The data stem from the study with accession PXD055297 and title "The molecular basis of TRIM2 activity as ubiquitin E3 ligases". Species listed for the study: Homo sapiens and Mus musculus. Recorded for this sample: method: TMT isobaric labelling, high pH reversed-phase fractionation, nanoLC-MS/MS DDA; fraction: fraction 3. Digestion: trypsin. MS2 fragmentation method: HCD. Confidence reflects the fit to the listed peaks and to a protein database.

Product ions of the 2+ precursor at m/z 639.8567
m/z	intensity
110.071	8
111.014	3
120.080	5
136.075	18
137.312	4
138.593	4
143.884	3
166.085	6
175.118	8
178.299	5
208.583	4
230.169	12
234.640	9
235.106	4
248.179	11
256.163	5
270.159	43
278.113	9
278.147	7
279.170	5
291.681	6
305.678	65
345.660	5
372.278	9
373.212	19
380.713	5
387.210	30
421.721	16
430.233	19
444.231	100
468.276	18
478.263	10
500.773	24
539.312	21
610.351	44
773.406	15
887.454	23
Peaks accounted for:
y1	166.085
y2	279.170
b2	468.276
b3	539.312
b4	610.351
b4++	305.678
b5	773.406
b5++	387.210
b6	887.454
b6++	444.231
b7++	500.773
internal AY	235.106
internal YN	278.113
imm H	110.071
imm F	120.080
imm Y	136.075
cleaved tag	230.169
Suggested sequence: [TMT6plex]-THAAYNLLF [99%]
Mods: a TMT 6/10/11-plex tag on the N-terminus
Calculated monoisotopic mass: 1277.6971 Da
Precursor error: +1.4 ppm
Intensity explained: 68%
Bonds covered: 7 of 8
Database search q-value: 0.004
Termini: one end was not made by the enzyme